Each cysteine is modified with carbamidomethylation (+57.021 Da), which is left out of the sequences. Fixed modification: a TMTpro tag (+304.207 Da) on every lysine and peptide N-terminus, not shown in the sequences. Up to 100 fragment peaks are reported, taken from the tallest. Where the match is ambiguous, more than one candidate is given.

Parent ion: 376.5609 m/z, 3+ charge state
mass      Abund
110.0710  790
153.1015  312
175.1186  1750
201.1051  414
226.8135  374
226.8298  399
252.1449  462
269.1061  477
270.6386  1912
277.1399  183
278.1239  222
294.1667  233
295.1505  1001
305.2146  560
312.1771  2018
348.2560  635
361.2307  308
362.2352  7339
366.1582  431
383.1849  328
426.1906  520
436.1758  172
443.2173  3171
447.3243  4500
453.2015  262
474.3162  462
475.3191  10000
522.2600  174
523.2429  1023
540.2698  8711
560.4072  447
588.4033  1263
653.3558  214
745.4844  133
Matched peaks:
y1 +R	175.1186
y2 +H	312.1771
y3 +M	443.2173
y4 +P	540.2698
y4^2+	270.6386
y5 +L	653.3558
b1 +G	362.2352
b2 +L	475.3191
b3 +L	588.4033
y2-H2O	294.1667
y2-NH3	295.1505
y3-NH3	426.1906
y4-H2O	522.2600
y4-NH3	523.2429
a2	447.3243
a3	560.4072
internal-MH	269.1061
internal-PMH	366.1582
immonium H	110.0710
tag ion	305.2146
Candidate sequences:
#1 GLLPMHR (99%)
PTMs: only the fixed ones
Elemental formula: C44[13C]7H87N13[15N]2O11S
Calculated mass: 1126.6606 Da
Intensity explained: 91%
Backbone bonds with an ion: 6 of 6
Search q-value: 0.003
Measured neutral mass: 1126.661 Da
Residues whose order the peaks leave open: none

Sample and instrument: Protease: trypsin. The mass spectrometer used for acquisition was Orbitrap Fusion Lumos.